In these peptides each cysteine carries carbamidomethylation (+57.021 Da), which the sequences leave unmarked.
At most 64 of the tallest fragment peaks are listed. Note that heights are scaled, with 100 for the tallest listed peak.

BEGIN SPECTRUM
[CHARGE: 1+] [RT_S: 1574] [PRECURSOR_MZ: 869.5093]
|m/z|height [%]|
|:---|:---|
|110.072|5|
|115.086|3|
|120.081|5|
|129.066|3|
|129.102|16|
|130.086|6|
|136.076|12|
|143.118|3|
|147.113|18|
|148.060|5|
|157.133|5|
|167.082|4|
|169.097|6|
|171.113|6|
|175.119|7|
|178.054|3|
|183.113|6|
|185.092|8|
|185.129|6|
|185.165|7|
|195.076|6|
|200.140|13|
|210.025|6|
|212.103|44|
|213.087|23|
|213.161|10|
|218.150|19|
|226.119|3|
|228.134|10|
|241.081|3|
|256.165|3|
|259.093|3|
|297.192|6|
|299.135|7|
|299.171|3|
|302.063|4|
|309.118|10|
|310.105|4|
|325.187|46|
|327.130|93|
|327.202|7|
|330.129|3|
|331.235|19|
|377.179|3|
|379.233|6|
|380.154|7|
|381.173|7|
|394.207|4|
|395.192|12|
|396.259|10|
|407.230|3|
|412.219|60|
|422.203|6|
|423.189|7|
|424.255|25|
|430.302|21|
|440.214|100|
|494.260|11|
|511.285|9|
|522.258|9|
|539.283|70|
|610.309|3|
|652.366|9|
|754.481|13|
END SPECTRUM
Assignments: 147.113 -> y1 | 218.150 -> y2 | 331.235 -> y3 | 430.302 -> y4 | 754.481 -> y7 | 213.087 -> b2 | 327.130 -> b3 | 440.214 -> b4 | 539.283 -> b5 | 652.366 -> b6 | 129.102 -> y1-H2O | 200.140 -> y2-H2O | 422.203 -> b4-H2O | 423.189 -> b4-NH3 | 522.258 -> b5-NH3 | 185.092 -> a2 | 299.135 -> a3 | 412.219 -> a4 | 511.285 -> a5 | 157.133 -> internal IA-CO | 185.129 -> internal IA | 185.165 -> internal IV-CO | 212.103 -> internal PN | 213.161 -> internal IV | 228.134 -> internal NI | 325.187 -> internal PNI | 327.202 -> internal NIV | 424.255 -> internal PNIV
Proposed sequence: DPNIVIAK - almost certain
Theoretical neutral mass: 868.5018 Da
Intensity explained: 78%
Backbone bonds with an ion: 7 of 7
Taxon: Mus musculus

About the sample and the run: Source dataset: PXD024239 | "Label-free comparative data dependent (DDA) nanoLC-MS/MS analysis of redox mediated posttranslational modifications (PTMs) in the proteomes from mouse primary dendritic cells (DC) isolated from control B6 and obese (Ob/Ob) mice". Material from Mus musculus was analysed. Enzyme: trypsin. Data were collected on Q Exactive HF.